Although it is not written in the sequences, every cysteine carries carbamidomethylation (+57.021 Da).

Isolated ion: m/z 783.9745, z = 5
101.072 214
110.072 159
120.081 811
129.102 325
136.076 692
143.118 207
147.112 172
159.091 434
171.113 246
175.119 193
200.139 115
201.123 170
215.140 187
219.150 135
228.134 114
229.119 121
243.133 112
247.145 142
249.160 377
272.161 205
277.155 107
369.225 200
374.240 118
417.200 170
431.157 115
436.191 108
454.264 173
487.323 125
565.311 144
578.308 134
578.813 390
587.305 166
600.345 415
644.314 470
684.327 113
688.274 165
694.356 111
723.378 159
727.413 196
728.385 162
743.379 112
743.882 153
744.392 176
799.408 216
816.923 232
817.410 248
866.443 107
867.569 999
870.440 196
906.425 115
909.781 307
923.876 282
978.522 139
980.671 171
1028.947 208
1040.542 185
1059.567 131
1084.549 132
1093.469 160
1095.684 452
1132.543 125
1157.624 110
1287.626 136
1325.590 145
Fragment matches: 101.072 (imm. Q); 110.072 (imm. H); 120.081 (imm. F); 129.102 (y1-H2O); 136.076 (imm. Y); 147.112 (y1); 159.091 (imm. W); 431.157 (b4); 600.345 (y5); 644.314 (y11++); 688.274 (internal-PHSHND); 743.379 (y13++); 743.882 (y13++ isotope); 816.923 (y14++); 866.443 (y15++); 923.876 (b15++); 978.522 (y17-NH3++); 1028.947 (b17++); 1287.626 (y11)
Possible sequences:
#1 [Gln->pyro-Glu]-QGFDIKYEADEWDHEPLQVFVVPHSHNDPGWLK 90%
Error: +0.8 ppm
Share of listed intensity explained: 38%
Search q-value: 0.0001
Source protein: Alpha-mannosidase 2 (Man2a1, P27046)
Protein positions: 149-181
Observed mass: 3914.836 Da

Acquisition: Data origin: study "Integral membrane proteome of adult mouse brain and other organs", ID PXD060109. The origin of the sample is Mus musculus. Proteolysis was carried out with trypsin.